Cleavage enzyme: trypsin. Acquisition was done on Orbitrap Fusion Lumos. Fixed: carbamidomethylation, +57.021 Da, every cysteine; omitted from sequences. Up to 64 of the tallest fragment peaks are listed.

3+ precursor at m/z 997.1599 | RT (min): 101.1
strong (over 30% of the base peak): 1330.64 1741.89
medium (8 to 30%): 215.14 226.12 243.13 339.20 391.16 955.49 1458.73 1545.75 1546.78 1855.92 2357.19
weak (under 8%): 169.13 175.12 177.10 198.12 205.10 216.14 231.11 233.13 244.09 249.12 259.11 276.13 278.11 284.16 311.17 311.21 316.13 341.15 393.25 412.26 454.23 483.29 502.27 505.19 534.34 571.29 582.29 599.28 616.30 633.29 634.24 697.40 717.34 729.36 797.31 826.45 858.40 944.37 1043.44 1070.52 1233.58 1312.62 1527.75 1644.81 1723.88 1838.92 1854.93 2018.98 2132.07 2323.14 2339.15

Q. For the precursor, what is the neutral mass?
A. The calculation (m/z − 1.00728) × 3 returns 2988.458 Da.

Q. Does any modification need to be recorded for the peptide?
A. No, none to report.

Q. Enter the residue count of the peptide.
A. A total of 25 residues.

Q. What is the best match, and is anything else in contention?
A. LEFGADPQIYNPVSKPYDEEYFVLR - 99%

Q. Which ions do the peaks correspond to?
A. {"175.12": "y1", "177.10": "internal-FG-CO", "198.12": "internal-PQ-CO", "205.10": "internal-FG", "215.14": "a2", "216.14": "internal-SK", "226.12": "internal-PQ", "243.13": "b2", "244.09": "internal-GAD", "276.13": "internal-FGA", "278.11": "internal-YN", "284.16": "internal-PVS", "311.17": "internal-NPV", "339.20": "internal-PQI", "341.15": "internal-DPQ", "391.16": "internal-FGAD", "412.26": "internal-PVSK", "454.23": "internal-DPQI", "502.27": "internal-PQIY", "505.19": "internal-PYDE", "534.34": "y4", "633.29": "b6", "697.40": "y5", "826.45": "y6", "858.40": "b8", "955.49": "y7", "1070.52": "y8", "1233.58": "y9", "1312.62": "y10-H2O", "1330.64": "y10", "1458.73": "y11", "1527.75": "y12-H2O", "1545.75": "y12", "1644.81": "y13", "1723.88": "y14-H2O", "1741.89": "y14", "1838.92": "y15-NH3", "1855.92": "y15", "2018.98": "y16", "2132.07": "y17", "2339.15": "y19-H2O", "2357.19": "y19"}

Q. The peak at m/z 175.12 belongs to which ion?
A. Peak m/z 175.12 -> y1: the last residue (R), charge 1+.

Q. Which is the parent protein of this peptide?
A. Cilia- and flagella-associated protein 44 (g.23961, A0A1B6FQT9, Cuerna arida), residues 1203 to 1227.